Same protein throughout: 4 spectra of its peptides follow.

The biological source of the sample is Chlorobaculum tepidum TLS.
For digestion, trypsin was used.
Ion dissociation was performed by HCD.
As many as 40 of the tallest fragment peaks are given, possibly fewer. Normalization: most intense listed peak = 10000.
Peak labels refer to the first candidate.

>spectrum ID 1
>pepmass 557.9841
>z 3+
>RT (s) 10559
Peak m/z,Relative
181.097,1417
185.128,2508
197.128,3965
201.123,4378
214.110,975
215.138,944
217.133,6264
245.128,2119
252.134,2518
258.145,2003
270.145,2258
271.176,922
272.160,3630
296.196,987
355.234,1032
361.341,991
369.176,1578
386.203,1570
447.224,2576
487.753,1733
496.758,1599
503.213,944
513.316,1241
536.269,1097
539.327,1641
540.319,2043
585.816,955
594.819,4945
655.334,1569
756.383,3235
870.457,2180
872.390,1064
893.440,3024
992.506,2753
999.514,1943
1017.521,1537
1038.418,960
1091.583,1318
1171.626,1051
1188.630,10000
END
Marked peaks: y4 = 655.334, y5 = 756.383, y6 = 893.440, y6^2+ = 447.224, y7 = 992.506, y7^2+ = 496.758, y8 = 1091.583, y9 = 1188.630, y9^2+ = 594.819, b2 = 201.123, y7-18^2+ = 487.753, y9-18^2+ = 585.816, b3-18 = 296.196, int(LA) = 185.128, int(VP) = 197.128, int(SLA) = 272.160
Hits:
#1 ISLAVPVVHTWFFR | 99%

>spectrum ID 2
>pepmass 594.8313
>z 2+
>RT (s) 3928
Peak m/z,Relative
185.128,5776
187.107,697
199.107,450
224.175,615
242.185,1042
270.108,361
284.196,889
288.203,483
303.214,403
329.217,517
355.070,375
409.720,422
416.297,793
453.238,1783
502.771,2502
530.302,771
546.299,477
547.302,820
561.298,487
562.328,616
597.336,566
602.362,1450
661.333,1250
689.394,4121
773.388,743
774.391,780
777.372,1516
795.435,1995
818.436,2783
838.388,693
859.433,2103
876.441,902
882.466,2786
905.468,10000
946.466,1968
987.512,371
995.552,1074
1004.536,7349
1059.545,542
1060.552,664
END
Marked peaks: y2 = 303.214, y3 = 416.297, y5 = 602.362, y6 = 689.394, y7 = 818.436, y7^2+ = 409.720, y8 = 905.468, y8^2+ = 453.238, y9 = 1004.536, y9^2+ = 502.771, b2 = 185.128, b3 = 284.196, y9-17 = 987.512, int(VS) = 187.107
Hits:
#1 AIVSESGEIRK | 99%

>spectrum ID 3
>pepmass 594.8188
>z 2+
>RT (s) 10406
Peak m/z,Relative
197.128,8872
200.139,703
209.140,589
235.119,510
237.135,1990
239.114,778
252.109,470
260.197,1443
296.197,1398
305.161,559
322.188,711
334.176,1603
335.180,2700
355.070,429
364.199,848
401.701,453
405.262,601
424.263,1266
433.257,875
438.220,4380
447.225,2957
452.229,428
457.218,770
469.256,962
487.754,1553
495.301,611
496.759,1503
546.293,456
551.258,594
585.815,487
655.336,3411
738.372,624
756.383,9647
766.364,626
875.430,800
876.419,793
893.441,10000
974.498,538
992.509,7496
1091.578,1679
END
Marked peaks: y2 = 322.188, y3 = 469.256, y4 = 655.336, y5 = 756.383, y6 = 893.441, y6^2+ = 447.225, y7 = 992.509, y7^2+ = 496.759, y8 = 1091.578, y8^2+ = 546.293, b2 = 197.128, b3 = 296.197, b4 = 433.257, y2-17 = 305.161, y3-17 = 452.229, y5-18 = 738.372, y6-18 = 875.430, y6-17 = 876.419, y6-18^2+ = 438.220, y7-18 = 974.498, y7-18^2+ = 487.754, a4 = 405.262, parent-18^2+ = 585.815, int(VH-28) = 209.140, int(VH) = 237.135, int(HT) = 239.114
Hits:
#1 PVVHTWFFR | 99%

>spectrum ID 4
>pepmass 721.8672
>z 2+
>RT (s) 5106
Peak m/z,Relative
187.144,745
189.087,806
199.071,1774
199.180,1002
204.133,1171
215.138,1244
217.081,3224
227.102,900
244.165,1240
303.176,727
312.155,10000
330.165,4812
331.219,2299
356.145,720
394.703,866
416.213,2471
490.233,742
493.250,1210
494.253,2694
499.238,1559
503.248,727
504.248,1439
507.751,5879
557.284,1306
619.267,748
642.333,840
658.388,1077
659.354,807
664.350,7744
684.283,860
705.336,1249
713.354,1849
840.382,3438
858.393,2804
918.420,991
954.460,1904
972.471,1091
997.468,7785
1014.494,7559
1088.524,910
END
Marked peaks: y2 = 331.219, y5 = 659.354, y6^2+ = 394.703, y8 = 1014.494, y8^2+ = 507.751, y9^2+ = 557.284, y11^2+ = 664.350, b2 = 217.081, b3 = 330.165, y5-17 = 642.333, y8-17 = 997.468, y8-17^2+ = 499.238, b2-18 = 199.071, b3-18 = 312.155, a2 = 189.087, parent-17^2+ = 713.354, int(TL-28) = 187.144, int(TL) = 215.138, int(PE) = 227.102, int(PEE) = 356.145, int(PEEQAE) = 684.283
Hits:
#1 DTLVPEEQAERR | 99%

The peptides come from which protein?
DNA-directed RNA polymerase subunit beta' (rpoC, Q8KG14).

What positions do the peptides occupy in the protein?
ISLAVPVVHTWFFR (102-115), PVVHTWFFR (107-115), DTLVPEEQAERR (606-617), AIVSESGEIRK (1144-1154).

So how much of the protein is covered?
Coverage by residue: 37 of 1490 (2%).